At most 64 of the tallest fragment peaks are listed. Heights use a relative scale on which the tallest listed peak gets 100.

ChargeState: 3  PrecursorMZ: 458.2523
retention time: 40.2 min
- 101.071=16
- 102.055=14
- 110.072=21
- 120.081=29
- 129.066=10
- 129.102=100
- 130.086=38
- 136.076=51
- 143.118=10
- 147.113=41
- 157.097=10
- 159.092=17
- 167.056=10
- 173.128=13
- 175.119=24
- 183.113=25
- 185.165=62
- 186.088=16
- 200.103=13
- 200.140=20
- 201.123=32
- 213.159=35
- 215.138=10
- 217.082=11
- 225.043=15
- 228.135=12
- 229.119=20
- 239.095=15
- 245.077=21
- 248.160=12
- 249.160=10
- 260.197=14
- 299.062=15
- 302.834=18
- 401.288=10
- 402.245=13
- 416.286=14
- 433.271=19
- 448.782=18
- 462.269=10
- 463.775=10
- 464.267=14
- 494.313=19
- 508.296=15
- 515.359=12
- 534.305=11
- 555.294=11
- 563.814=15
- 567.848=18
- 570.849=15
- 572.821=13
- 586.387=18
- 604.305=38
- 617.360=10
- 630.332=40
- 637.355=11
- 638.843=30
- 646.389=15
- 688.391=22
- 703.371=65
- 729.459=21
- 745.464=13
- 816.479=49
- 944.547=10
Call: LDEAQAVLRETK
Confidence: near certain
Other candidates: none found
PTMs: none
Elemental formula: C58H101N17O21
Bonds covered: 8 of 11
Observed mass: 1371.735 Da
Stretches of unproven order: Q5-A6, L8-E10
Matched peaks: 101.071 = immonium Q; 102.055 = immonium E; 129.102 = y1-H2O; 130.086 = y1-NH3; 147.113 = y1; 201.123 = a2; 229.119 = b2; 248.160 = y2; 463.775 = y8-H2O^2; 464.267 = y8-NH3^2; 508.296 = y9^2; 563.814 = y10-H2O^2; 572.821 = y10^2; 630.332 = y11^2; 646.389 = y5; 745.464 = y6; 944.547 = y8

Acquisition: The sample was prepared from Mus musculus. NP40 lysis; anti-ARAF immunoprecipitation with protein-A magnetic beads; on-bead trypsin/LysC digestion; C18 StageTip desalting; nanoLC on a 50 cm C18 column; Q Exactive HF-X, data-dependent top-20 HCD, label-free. Sample details: strain: NRAS-mutated mouse melanoma cells; material: cultured melanoma cells; medium: HAM F-12 with 10% fetal bovine serum; extract: anti-ARAF immunoprecipitation, on-bead tryptic digest. Protein digestion was performed with trypsin. Spectra were recorded on Q Exactive HF-X using HCD fragmentation.